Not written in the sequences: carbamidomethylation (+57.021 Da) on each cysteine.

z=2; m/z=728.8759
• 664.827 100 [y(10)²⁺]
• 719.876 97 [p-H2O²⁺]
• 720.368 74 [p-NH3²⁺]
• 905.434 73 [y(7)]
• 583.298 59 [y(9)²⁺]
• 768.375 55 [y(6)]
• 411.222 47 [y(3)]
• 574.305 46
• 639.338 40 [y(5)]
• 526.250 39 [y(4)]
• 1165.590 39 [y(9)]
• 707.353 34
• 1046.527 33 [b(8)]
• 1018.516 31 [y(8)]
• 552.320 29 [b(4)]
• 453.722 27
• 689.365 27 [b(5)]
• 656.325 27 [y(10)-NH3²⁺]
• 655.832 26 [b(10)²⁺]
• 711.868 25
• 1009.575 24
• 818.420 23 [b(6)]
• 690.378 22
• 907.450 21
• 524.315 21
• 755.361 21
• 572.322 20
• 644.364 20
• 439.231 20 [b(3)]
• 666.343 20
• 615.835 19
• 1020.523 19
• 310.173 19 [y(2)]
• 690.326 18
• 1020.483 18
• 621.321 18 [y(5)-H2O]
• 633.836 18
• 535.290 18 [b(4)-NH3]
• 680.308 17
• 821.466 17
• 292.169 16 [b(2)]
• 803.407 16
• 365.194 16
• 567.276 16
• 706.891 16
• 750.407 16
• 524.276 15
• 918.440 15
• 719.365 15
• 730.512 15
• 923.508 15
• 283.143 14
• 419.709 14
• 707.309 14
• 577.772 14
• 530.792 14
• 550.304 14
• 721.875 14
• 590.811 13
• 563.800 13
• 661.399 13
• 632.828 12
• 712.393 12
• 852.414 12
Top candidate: KYFLHEIDTYK
Conf.: high
Molecular formula: C70H101N15O19 | Share of listed intensity explained: 55% | Bond coverage: 10 of 10 | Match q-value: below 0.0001 | Stretches of unproven order: none

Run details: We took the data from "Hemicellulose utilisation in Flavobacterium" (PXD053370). Derived from Flavobacterium sp. F52. Conditions of this sample: strain: DSM2064 (UW101); material: whole cells; medium: minimal A medium with xyloglucan. The digesting enzyme was trypsin. Spectrometer: Orbitrap Fusion.